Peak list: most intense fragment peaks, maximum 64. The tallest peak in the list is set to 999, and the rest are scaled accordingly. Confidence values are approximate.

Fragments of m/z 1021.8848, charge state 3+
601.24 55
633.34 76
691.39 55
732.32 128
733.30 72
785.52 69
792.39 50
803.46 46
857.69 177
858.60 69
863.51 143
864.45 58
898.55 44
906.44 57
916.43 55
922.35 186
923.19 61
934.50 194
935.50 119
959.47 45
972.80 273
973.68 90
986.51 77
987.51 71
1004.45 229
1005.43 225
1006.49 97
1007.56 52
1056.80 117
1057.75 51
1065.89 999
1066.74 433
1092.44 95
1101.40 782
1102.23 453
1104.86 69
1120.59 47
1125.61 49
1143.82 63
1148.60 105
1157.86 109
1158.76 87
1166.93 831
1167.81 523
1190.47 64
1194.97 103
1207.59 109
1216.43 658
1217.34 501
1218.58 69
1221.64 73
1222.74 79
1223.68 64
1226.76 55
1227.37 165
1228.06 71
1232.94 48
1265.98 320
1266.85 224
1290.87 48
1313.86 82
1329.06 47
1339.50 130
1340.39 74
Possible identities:
1. GISEFVVMAADTEPIEILLHLPLLAEDK - 90%
PTMs: none | Elemental formula: C140H227N31O43S | Monoisotopic mass: 3062.6250 Da | Explained intensity: 53% | Cleavages seen: 12 of 27 | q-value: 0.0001 | From protein: Ribosomal protein eL8/eL30/eS12/Gadd45 domain-containing protein (CHLRE_06g249250v5, A0A2K3DLU5) | Protein positions: 48-75 | Measured neutral mass: 3062.633 Da | Residues the ladder does not order: G1-E4, A10-D11, P14-L18, L19-H20, P22-K28
Ion assignments: b6 633.34, b7 732.32, b7 isotope 733.30, y7 785.52, y15++ 857.69, b8 863.51, b8 isotope 864.45, y8 898.55, a9 906.44, b9-H2O 916.43, y16++ 922.35, b9 934.50, b9 isotope 935.50, y17++ 972.80, y19++ 1065.89, y20++ 1101.40, b11 1120.59, y10 1148.60, y21++ 1166.93, y22-NH3++ or y22-H2O++ 1207.59, y22++ 1216.43, b12 1221.64, y23++ 1265.98, y24++ 1339.50

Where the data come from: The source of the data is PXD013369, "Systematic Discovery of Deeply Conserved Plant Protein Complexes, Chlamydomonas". The sample was sourced from Chlamydomonas reinhardtii. The peptides result from digestion with trypsin. Fragmented using CID. MS2 resolution: low (0.5 m/z tolerance).